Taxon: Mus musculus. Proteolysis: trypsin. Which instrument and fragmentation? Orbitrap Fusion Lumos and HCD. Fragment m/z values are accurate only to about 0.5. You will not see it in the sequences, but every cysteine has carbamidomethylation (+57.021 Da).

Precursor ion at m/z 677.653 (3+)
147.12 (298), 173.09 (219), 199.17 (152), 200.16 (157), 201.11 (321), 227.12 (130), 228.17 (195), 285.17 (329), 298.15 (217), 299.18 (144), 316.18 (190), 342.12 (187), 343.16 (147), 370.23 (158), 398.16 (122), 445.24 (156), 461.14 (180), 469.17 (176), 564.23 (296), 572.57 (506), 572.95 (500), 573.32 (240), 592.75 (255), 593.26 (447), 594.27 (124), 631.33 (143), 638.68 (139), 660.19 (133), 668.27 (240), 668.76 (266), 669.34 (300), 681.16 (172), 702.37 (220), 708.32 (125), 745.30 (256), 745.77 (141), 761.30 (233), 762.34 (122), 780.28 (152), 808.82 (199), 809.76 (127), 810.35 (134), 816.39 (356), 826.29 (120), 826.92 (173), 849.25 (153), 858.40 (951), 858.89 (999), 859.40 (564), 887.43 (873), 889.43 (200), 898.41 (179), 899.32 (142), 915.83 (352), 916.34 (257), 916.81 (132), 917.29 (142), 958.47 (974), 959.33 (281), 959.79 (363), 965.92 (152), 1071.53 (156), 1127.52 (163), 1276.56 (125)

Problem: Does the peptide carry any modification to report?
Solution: Yes, the peptide is modified: oxidation on M17.

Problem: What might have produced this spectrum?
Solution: {"LSDPEGGVEEEPFHTIM[Oxidation]K": "99%"}

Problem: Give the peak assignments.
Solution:
y1+	147.12
a2+	173.09
b2+	201.11
b3-H2O+	298.15
b3+	316.18
y7++	445.24
y15+++	572.57
y10++	638.68
y13++	745.30
y14++	810.35
y15++	858.89
y7+	889.43
y16++	915.83
y17++	959.79
y10+	1276.56